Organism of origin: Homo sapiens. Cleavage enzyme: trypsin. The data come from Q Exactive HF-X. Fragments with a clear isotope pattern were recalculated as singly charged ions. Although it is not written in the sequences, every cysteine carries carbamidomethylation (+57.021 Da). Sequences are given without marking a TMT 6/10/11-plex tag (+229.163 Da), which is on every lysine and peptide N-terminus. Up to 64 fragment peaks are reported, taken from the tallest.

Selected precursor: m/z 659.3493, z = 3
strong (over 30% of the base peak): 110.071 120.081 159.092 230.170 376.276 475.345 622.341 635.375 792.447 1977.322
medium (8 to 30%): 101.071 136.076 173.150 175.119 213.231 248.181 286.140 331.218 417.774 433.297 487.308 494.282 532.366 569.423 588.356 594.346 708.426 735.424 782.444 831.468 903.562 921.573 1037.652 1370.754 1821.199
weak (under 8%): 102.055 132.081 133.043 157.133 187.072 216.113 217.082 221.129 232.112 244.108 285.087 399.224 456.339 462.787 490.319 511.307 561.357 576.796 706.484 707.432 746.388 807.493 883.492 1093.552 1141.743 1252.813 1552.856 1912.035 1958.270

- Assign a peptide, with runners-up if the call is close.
  TYQIGWDTFCVK
Probability correct: 99%

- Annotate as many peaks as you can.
  101.071,immonium Q
120.081,immonium F
133.043,immonium C(cam)
136.076,immonium Y
159.092,immonium W
216.113,int. GW-CO
217.082,int. DT
230.170,tag ion
244.108,int. GW
331.218,b1
376.276,y1
475.345,y2
494.282,b2
594.346,a3
622.341,b3
635.375,y3
707.432,a4
735.424,b4
782.444,y4
792.447,b5
883.492,y5
1093.552,b7